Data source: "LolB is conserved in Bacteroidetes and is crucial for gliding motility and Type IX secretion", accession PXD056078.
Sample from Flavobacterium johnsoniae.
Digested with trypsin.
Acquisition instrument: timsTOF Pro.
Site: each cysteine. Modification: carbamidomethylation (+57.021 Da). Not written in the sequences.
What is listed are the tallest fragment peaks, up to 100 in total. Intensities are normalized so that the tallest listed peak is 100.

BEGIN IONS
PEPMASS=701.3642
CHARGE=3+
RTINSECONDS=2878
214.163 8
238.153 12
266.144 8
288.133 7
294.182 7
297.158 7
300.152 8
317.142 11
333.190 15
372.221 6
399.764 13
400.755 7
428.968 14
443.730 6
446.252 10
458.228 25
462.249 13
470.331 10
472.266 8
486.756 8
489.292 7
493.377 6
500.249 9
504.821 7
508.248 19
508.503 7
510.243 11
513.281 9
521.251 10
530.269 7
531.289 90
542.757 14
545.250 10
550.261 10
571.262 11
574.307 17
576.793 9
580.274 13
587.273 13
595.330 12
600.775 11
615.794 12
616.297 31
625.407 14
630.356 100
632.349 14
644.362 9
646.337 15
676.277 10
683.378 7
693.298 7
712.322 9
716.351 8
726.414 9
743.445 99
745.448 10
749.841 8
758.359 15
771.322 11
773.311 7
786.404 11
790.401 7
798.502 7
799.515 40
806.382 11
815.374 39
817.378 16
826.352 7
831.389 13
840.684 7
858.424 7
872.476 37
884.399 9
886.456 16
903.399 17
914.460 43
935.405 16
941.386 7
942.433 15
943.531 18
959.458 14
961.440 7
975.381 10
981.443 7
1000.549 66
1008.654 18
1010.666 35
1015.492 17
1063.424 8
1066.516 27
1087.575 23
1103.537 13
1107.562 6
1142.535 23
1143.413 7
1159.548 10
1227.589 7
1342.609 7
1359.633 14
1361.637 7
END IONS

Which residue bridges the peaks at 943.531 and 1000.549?
The residue matching the gap of 57.018 is glycine (G), residue mass 57.021.

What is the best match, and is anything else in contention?
MPPVEGFGVTSGAEIVLQDR
Est. probability: 98%

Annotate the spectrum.
266.14 [y4(2+)]; 294.18 [internal-PPV]; 372.22 [y6(2+)]; 472.27 [y8(2+)]; 513.28 [y4-H2O]; 531.29 [y4]; 630.36 [y5]; 726.41 [y6-NH3]; 743.45 [y6]; 758.36 [b7]; 815.37 [b8]; 872.48 [y7]; 886.46 [a9]; 914.46 [b9]; 943.53 [y8]; 1000.55 [y9]; 1015.49 [b10]; 1087.58 [y10]; 1159.55 [b12]; 1359.63 [b14]